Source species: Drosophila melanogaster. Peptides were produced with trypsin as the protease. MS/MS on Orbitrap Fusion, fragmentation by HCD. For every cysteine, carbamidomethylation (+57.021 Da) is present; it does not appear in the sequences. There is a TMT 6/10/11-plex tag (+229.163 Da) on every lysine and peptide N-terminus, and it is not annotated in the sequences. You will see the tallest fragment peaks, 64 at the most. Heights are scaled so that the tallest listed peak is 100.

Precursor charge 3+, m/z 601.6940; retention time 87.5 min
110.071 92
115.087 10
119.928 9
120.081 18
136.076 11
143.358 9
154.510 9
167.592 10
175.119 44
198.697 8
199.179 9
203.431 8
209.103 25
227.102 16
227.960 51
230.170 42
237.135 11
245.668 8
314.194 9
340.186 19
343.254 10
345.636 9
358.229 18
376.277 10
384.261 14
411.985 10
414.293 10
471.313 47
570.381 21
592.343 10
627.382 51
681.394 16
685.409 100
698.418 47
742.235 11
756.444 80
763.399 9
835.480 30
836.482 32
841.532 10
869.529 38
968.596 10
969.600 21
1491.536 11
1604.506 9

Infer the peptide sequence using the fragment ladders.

The 3+ precursor at m/z 601.6940 corresponds to a neutral mass of 1802.060 Da.

Here is the y series, read from the C-terminus and starting from water plus a proton (19.018):
y1 175.119: +156.101 = R
y(n) 627.382: +452.263 = unidentified residues
y(n) 698.418: +71.036 = A
y(n) 835.480: +137.062 = H
Difference between MH+ and the last y ion: 967.59 = unidentified residues

Starting from a proton (1.007), the b series reads from the N-terminus:
b(n) 358.229: +357.222 = possibly Q, or A + G, after taking off the terminal +229.16 (order not shown)
b(n) 471.313: +113.084 = L/I
b(n) 570.381: +99.068 = V
b(n) 685.409: +115.028 = D
b(n) 756.444: +71.035 = A
b(n) 869.529: +113.085 = L/I
b(n) 968.596: +99.067 = V

What the steps support is <357.222>LVDALVHA<452.263>R; they leave the rest open. L is written for L/I.

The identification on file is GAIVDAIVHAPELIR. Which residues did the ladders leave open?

The gap of 357.222 is [TMT6plex]-GA, calculated 357.222.
The gap of 452.263 is PELI, calculated 452.263.
Calculated mass 1802.062 Da; observed 1802.060 Da.

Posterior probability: 99%
Ions assigned:
* 110.071 = immonium H
* 175.119 = y1+
* 209.103 = internal HA
* 227.102 = internal PE
* 230.170 = whole tag
* 237.135 = internal VH
* 314.194 = y5++
* 340.186 = internal PEL
* 358.229 = b2+
* 384.261 = y3-NH3+
* 471.313 = b3+
* 570.381 = b4+
* 627.382 = y5+
* 681.394 = y6-NH3+
* 685.409 = b5+
* 698.418 = y6+
* 756.444 = b6+
* 835.480 = y7+
* 836.482 = y7+ M+1
* 841.532 = a7+
* 869.529 = b7+
* 968.596 = b8+